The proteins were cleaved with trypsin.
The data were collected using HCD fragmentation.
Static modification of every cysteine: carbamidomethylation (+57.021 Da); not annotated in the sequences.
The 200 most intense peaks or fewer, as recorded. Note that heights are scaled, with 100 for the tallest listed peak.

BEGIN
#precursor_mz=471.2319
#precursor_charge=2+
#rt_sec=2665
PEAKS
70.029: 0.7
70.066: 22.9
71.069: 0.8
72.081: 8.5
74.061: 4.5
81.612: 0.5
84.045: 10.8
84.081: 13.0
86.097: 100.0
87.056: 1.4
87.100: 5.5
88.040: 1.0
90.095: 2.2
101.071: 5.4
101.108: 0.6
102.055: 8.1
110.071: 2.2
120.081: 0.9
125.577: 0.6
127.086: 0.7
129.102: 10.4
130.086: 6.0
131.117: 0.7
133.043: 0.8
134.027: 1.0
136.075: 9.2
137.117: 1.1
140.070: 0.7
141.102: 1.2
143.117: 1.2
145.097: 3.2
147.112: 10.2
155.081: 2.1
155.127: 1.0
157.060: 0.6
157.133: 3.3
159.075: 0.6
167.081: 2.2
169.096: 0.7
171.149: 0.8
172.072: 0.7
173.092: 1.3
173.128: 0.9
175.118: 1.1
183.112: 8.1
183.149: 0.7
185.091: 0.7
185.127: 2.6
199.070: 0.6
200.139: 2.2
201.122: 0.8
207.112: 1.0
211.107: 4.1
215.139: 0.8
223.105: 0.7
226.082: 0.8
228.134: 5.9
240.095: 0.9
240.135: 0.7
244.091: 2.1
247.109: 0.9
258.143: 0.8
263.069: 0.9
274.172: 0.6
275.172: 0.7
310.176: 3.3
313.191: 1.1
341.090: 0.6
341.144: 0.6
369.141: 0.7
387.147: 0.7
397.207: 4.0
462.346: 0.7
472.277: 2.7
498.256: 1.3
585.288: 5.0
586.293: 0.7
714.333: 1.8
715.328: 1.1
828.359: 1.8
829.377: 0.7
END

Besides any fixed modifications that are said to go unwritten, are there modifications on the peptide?
No modification to report.

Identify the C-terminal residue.
Residue: lysine (K).

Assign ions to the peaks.
y1 147.112
y2 310.176
y3 397.207
y4 498.256
y5 585.288
y6 714.333
b2 228.134
y1-H2O 129.102
y1-NH3 130.086
b2-NH3 211.107
a2 200.139
int. NE-H2O 226.082
int. NE 244.091
imm(T) 74.061
imm(E-H2O) 84.045
imm(K-NH3) 84.081
imm(L/I) 86.097
imm(N) 87.056
imm(K) 101.108
imm(E) 102.055
imm(Y) 136.075
imm(L/I) iso1 87.100
y5 iso1 586.293

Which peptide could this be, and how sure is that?
LNESTSYK, very strong, 99%

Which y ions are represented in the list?
y1, y2, y3, y4, y5 and y6.